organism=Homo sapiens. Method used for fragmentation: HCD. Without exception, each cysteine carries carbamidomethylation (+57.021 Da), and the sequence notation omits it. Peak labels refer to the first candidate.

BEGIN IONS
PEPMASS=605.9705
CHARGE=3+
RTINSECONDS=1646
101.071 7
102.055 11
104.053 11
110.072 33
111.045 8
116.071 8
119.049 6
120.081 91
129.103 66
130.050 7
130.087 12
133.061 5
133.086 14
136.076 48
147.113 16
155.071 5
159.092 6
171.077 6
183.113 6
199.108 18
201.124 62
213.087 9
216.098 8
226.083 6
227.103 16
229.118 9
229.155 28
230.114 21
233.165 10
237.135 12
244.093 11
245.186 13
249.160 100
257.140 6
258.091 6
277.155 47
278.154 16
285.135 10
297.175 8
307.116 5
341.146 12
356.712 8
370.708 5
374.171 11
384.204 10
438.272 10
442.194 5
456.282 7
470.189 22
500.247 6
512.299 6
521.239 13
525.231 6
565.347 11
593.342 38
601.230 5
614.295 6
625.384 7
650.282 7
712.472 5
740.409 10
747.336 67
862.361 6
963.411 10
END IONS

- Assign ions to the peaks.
  147.113 is y1 +K, 278.154 is y2 +M, 521.239 is y4 +NE, 650.282 is y5 +E, 747.336 is y6 +P, 374.171 is y6^2+, 862.361 is y7 +D, 963.411 is y8 +T, 229.118 is b2 +DL, 456.282 is b4 +KV, 593.342 is b5 +H, 297.175 is b5^2+, 740.409 is b6 +F, 370.708 is b6^2+, 129.103 is y1-H2O, 130.087 is y1-NH3, 438.272 is b4-H2O, 201.124 is a2, 565.347 is a5, 199.108 is internal PE-CO, 213.087 is internal DP, 216.098 is internal EN-CO, 226.083 is internal EN-H2O, 227.103 is internal PE, 237.135 is internal VH, 244.093 is internal EN, 257.140 is internal HF-CO, 285.135 is internal HF, 341.146 is internal PEN, 384.204 is internal VHF, 470.189 is internal PENE, 512.299 is internal KVHF, 601.230 is internal PENEM, 102.055 is immonium E, 104.053 is immonium M, 110.072 is immonium H, 120.081 is immonium F

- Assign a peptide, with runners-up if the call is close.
  - DLKVHFLTDPENEMK (99%)

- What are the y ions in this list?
  y1, y2, y4, y5, y6, y7 and y8.